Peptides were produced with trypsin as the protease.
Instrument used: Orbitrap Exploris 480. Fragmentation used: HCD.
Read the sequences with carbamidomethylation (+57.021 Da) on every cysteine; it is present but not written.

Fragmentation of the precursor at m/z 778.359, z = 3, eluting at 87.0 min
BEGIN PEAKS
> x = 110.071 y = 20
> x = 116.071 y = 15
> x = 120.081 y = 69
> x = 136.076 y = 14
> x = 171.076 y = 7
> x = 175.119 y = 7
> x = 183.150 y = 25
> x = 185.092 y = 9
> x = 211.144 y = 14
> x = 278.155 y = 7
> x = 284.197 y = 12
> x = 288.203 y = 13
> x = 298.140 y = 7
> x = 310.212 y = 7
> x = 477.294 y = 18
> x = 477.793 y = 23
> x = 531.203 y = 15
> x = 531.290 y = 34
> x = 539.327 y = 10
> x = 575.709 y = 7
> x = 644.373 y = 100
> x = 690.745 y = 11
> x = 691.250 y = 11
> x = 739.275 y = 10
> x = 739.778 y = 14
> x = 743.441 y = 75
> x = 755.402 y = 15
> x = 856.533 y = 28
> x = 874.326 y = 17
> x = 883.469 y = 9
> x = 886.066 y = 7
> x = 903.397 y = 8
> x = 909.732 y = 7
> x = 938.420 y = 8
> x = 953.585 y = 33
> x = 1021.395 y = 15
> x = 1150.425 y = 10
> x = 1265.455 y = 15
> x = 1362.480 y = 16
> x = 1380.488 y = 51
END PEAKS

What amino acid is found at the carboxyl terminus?
Arginine, i.e. R.

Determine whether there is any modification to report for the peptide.
Yes, namely deamidation on N1.

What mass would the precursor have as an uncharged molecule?
Neutral mass: 2332.055 Da; formula: (m/z − 1.00728) × 3.

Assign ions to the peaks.
y5 at 644.37, y6 at 743.44, imm(F) at 120.08, b11 at 1380.49, y4 at 531.29, y8 at 953.59, y7 at 856.53, PL-CO internal at 183.15, imm(H) at 110.07, y8++ at 477.29, b7 at 874.33, b11-H2O at 1362.48, b4 at 531.20, b10 at 1265.46, b8 at 1021.40, PL internal at 211.14, b12++ 13C at 739.78, y2 at 288.20, b11++ 13C at 691.25, b11++ at 690.75, b12++ at 739.28, b9 at 1150.43, PLV internal at 310.21, y1 at 175.12

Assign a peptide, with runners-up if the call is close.
N(deam)MFHPMDFEDDPLVLNEIR
Confidence: confident, 98%
Close rivals: n/a

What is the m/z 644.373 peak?
m/z 644.373 = y5; the last 5 residues (LNEIR), charge 1+.

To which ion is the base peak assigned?
m/z 644.373 is y5: the last 5 residues (LNEIR), charge 1+.

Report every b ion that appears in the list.
b4, b7, b8, b9, b10, b11 and b12.

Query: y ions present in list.
y1, y2, y4, y5, y6, y7 and y8.